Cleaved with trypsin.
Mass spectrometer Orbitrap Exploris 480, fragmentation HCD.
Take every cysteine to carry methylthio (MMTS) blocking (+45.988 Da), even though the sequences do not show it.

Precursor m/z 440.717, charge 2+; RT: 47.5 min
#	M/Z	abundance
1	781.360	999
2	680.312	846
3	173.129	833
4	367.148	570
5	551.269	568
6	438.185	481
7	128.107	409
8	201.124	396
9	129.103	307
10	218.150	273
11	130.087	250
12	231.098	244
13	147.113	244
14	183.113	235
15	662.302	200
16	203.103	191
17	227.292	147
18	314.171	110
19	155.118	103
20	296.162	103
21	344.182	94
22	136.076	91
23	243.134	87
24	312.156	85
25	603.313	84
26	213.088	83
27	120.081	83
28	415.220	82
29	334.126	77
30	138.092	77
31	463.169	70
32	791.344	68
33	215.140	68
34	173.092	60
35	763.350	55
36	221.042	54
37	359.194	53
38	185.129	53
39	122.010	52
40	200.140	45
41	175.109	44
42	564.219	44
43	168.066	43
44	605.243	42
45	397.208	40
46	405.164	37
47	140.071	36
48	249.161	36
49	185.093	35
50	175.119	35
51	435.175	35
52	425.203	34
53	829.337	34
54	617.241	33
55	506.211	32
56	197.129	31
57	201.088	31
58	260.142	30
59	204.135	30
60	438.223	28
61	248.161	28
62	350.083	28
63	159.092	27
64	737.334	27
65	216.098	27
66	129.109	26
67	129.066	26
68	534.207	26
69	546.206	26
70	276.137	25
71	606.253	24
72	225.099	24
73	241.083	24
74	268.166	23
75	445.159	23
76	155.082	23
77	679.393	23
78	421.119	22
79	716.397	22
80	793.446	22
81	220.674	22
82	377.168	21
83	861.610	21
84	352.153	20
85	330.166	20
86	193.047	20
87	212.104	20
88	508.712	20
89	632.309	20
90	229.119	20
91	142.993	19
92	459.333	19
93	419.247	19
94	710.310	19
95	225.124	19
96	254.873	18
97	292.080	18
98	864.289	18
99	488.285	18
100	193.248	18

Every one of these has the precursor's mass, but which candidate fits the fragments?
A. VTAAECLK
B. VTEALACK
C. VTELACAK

Answer: C

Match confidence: very high, 99%
Assignments: 147.11 [y1], 218.15 [y2], 367.15 [y3], 438.19 [y4], 551.27 [y5], 276.14 [y5++], 680.31 [y6], 781.36 [y7], 201.12 [b2], 330.17 [b3], 129.10 [y1-H2O], 130.09 [y1-NH3], 200.14 [y2-H2O], 662.30 [y6-H2O], 763.35 [y7-H2O], 183.11 [b2-H2O], 312.16 [b3-H2O], 173.13 [a2], 185.13 [int LA], 193.05 [int AC-CO], 203.10 [int TE-CO], 213.09 [int TE-H2O], 215.14 [int EL-CO], 221.04 [int AC], 225.12 [int EL-H2O], 231.10 [int TE], 243.13 [int EL], 292.08 [int ACA], 296.16 [int ELA-H2O], 314.17 [int ELA], 334.13 [int LAC], 344.18 [int TEL], 405.16 [int LACA], 415.22 [int TELA], 463.17 [int ELAC]